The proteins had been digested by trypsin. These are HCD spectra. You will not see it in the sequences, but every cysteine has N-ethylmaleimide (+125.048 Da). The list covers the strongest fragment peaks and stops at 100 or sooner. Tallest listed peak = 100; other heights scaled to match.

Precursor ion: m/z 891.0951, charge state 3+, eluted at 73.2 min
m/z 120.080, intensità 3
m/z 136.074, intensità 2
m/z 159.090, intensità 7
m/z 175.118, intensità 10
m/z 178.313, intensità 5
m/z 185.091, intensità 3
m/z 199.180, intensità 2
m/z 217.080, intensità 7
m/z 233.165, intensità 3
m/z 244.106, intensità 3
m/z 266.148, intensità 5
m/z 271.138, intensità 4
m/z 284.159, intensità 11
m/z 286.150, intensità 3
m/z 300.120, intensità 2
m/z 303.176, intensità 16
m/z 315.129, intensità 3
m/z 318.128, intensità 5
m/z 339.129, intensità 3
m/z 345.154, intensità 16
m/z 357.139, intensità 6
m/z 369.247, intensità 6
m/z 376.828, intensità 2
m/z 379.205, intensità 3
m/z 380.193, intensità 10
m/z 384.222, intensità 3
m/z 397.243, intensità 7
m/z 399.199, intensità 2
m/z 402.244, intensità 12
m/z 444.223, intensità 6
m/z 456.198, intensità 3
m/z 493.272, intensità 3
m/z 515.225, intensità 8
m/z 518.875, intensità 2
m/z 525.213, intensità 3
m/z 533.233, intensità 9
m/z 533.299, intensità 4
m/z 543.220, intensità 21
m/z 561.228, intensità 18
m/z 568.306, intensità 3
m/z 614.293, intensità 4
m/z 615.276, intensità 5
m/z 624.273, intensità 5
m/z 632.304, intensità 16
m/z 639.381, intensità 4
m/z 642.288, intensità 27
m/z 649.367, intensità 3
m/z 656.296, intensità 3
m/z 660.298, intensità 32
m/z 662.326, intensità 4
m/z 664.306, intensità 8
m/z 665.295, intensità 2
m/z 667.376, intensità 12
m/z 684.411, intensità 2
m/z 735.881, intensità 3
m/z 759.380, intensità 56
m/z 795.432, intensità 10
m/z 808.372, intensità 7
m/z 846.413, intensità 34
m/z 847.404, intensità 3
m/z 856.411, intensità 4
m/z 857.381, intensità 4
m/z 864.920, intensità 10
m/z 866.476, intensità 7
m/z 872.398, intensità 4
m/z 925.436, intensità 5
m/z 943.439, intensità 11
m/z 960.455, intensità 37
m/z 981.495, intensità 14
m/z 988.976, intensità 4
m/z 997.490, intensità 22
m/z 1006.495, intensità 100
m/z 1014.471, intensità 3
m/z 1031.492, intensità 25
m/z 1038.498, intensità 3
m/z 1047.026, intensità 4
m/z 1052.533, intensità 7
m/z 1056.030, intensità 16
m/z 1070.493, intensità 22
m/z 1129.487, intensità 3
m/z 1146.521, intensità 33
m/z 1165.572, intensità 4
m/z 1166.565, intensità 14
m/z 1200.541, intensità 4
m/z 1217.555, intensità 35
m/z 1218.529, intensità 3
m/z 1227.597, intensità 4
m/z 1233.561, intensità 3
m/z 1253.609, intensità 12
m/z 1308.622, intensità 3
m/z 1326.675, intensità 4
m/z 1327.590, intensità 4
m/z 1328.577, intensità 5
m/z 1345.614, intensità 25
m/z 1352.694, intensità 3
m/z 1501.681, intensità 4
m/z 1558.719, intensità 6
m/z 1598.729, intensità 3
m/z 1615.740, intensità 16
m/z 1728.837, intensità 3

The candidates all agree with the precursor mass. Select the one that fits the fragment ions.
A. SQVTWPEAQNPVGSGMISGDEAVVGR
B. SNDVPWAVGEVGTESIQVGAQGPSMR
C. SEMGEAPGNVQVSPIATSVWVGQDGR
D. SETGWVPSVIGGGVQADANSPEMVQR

D, peptide SETGWVPSVIGGGVQADANSPEMVQR.

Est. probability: 99%
Interpreted peaks:
y(1)	175.118
y(2)	303.176
y(3)	402.244
y(5)	662.326
y(6)	759.380
y(6)(2+)	380.193
y(7)	846.413
y(8)	960.455
y(9)	1031.492
y(10)	1146.521
y(11)	1217.555
y(12)	1345.614
y(15)	1558.719
y(16)	1615.740
y(16)(2+)	808.372
y(17)	1728.837
y(17)(2+)	864.920
y(20)(2+)	1006.495
y(21)(2+)	1056.030
b(2)	217.080
b(3)	318.128
b(5)	561.228
b(6)	660.298
b(9)	943.439
b(13)	1227.597
b(14)	1326.675
y(2)-NH3	286.150
y(9)-NH3	1014.471
y(10)-NH3	1129.487
y(11)-NH3	1200.541
y(12)-H2O	1327.590
y(12)-NH3	1328.577
y(12)-H2O(2+)	664.306
y(16)-NH3	1598.729
y(17)-NH3(2+)	856.411
y(20)-H2O(2+)	997.490
y(21)-H2O(2+)	1047.026
b(3)-H2O	300.120
b(4)-H2O	357.139
b(5)-H2O	543.220
b(6)-H2O	642.288
b(9)-H2O	925.436
a(5)	533.233
a(6)	632.304
int. PS	185.091
int. GW	244.106
int. VPS-H2O	266.148
int. GGGV	271.138
int. VPS	284.159
int. QAD	315.129
int. TGW	345.154
int. PSVI	397.243
int. TGWV	444.223
imm W	159.090